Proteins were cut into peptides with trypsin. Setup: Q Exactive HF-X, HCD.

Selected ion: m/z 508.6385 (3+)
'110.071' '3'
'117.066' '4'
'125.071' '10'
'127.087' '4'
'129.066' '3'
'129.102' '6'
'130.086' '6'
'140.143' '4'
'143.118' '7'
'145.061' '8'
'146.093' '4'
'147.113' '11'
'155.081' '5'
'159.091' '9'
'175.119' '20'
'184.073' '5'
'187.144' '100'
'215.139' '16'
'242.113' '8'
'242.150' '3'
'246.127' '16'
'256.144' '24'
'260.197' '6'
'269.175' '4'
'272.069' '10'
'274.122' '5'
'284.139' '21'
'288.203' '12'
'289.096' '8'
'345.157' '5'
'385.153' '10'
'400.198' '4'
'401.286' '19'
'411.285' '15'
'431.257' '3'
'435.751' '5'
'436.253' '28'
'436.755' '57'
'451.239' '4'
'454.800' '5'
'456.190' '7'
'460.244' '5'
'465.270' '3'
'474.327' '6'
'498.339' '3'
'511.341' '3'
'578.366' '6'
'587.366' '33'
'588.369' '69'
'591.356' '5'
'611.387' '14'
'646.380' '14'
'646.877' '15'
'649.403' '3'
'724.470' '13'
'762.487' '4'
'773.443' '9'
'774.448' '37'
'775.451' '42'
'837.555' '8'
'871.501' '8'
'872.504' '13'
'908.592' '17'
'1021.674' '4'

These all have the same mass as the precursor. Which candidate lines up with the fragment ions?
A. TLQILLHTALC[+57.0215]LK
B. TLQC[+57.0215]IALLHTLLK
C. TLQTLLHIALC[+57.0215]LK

B; TLQC[+57.0215]IALLHTLLK.

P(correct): 99%
Explained peaks: 187.144 y3 2+; 908.592 y8; 215.139 b2; 646.877 y11-NH3 2+; 646.380 y11-H2O 2+; 611.387 y5; 724.470 y6; 147.113 y1; 837.555 y7; 130.086 y1-NH3; 474.327 y4; 129.102 y1-H2O; 260.197 y2; 345.157 internal C[+57.0215]IA; 454.800 y8 2+; 591.356 y10 2+; 1021.674 y9; 511.341 y9 2+; 110.071 imm(H)
Likely co-fragmented peptide: SGPWWLLR (2+), giving 145.061 b2; 175.119 y1; 242.113 b3; 288.203 y2; 401.286 y3; 587.366 y4; 773.443 y5